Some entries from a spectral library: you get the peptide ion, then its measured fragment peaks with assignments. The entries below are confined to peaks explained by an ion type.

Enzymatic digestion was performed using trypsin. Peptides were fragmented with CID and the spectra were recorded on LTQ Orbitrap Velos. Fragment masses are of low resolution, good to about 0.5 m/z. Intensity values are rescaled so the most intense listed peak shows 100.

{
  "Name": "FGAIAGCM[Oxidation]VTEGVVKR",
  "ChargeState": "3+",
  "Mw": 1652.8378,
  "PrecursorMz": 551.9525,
  "ms2": [[205.2, 7, "b2"], [276.2, 14, "b3"], [361.2, 8, "a4"], [389.3, 5, "b4"], [402.2, 14, "y3"], [403.3, 2, "y3 iso1"], [460.3, 5, "b5"], [501.3, 15, "y4"], [502.3, 4, "y4 iso1"], [598.0, 56, "y11^2"], [633.5, 100, "y12^2"], [690.0, 47, "y13^2"], [725.5, 27, "y14^2"], [754.0, 19, "y15^2"]]
}
Confidence: near certain, 98%